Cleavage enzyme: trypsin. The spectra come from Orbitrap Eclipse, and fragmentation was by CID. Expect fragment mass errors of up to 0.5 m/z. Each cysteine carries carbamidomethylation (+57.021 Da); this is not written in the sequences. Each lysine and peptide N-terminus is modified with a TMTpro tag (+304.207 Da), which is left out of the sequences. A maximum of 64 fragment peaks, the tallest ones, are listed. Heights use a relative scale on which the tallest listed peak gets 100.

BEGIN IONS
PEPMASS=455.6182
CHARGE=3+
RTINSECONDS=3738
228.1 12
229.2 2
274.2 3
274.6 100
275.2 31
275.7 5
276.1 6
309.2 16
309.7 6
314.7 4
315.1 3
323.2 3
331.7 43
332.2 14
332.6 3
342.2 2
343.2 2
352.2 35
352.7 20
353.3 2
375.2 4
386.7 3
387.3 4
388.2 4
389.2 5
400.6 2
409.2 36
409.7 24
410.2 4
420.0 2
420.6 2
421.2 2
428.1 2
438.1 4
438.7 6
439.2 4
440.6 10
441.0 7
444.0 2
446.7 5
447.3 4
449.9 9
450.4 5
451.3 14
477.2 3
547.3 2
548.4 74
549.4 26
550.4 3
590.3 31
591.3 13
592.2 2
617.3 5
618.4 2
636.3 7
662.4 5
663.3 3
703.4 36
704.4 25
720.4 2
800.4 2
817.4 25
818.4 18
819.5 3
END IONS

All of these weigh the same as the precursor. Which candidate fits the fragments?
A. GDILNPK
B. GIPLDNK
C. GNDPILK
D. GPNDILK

A, sequence GDILNPK. Looking at matched b and y ions, we get 10 for A, 2 for B, 3 for C and 1 for D.

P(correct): 0.95
Ions assigned: 274.6 -> y2^2+ | 548.4 -> y2 | 331.7 -> y3^2+ | 409.2 -> b5^2+ | 703.4 -> b4 | 352.2 -> b4^2+ | 590.3 -> b3 | 549.4 -> y2 isotope | 817.4 -> b5 | 451.3 -> y1 | 591.3 -> b3 isotope | 449.9 -> prec-18^3+ | 662.4 -> y3 | 388.2 -> y4^2+ | 477.2 -> b2 | 800.4 -> b5-17